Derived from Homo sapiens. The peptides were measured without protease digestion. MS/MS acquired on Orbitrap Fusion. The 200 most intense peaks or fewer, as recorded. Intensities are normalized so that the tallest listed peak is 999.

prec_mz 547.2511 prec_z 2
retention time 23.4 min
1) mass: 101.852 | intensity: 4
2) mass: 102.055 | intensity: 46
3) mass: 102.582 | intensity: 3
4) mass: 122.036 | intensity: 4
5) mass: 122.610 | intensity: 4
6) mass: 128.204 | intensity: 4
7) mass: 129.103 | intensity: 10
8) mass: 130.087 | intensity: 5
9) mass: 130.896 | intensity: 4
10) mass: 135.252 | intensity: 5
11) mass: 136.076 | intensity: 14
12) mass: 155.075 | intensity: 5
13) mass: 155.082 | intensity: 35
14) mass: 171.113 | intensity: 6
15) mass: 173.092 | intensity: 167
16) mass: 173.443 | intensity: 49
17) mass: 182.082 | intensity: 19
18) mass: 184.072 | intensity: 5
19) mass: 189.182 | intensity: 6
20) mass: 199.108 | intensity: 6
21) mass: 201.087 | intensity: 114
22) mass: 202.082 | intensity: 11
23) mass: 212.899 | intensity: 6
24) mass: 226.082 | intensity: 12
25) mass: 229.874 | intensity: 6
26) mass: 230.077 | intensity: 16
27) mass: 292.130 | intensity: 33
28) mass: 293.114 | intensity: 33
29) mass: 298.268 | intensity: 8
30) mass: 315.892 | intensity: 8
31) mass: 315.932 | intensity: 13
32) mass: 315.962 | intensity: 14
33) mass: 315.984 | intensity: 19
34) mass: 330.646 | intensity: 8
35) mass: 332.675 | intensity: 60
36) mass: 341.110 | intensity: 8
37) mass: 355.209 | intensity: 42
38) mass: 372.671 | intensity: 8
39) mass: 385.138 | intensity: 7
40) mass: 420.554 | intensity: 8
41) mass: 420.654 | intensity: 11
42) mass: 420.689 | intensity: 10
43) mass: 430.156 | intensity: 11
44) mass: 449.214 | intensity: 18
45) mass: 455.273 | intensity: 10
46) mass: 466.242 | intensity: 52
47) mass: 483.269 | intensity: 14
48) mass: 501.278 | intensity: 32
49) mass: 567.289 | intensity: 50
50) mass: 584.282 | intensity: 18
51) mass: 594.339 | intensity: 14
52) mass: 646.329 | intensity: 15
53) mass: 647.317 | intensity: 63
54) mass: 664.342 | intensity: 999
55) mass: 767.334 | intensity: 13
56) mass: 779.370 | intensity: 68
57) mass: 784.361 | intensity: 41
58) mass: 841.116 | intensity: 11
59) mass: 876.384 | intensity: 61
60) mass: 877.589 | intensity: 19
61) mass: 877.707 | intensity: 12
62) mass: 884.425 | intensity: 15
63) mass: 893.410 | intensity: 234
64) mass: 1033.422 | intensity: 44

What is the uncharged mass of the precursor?
It comes to 1092.488 Da, via (m/z − 1.00728) × 2.

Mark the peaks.
182.082 y1 | 466.242 y3 | 567.289 y4 | 664.342 y5 | 332.675 y5²⁺ | 779.370 y6 | 893.410 y7 | 201.087 b2 | 430.156 b4 | 784.361 b7 | 292.130 y2-H2O | 293.114 y2-NH3 | 449.214 y3-NH3 | 646.329 y5-H2O | 647.317 y5-NH3 | 876.384 y7-NH3 | 767.334 b7-NH3 | 173.092 a2 | 171.113 internal PT-CO | 199.108 internal PT | 202.082 internal ND-CO | 230.077 internal ND | 355.209 internal PTR | 483.269 internal PTRQ | 102.055 imm. E | 136.076 imm. Y

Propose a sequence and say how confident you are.
AENDPTRQY - high

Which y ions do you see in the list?
y1, y3, y4, y5, y6 and y7.